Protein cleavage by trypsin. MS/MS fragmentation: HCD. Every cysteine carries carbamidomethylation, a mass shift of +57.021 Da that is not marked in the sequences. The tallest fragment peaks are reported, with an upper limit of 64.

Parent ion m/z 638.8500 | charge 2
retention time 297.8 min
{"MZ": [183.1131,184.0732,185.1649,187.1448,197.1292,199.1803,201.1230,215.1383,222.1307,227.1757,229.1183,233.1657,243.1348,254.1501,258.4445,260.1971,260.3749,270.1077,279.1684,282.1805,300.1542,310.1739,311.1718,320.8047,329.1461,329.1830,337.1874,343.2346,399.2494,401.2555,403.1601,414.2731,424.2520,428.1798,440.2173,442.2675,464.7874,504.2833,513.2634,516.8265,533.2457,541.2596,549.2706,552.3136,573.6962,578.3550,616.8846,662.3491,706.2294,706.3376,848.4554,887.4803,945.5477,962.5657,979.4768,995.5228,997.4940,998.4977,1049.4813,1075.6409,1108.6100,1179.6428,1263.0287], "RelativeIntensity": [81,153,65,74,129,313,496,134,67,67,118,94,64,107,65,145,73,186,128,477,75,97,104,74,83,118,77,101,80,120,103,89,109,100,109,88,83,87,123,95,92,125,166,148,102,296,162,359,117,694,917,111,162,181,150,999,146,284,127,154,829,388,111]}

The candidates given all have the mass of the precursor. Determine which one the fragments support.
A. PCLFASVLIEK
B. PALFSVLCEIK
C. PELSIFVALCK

PALFSVLCEIK, listed as B. Matching b and y ions: 1 for A, 8 for B and 1 for C.

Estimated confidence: 99%
Matched peaks: {"995.52": "y(8)", "848.46": "y(7)", "1108.61": "y(9)", "282.18": "b(3)", "1179.64": "y(10)", "662.35": "y(5)", "549.27": "y(4)", "260.20": "y(2)"}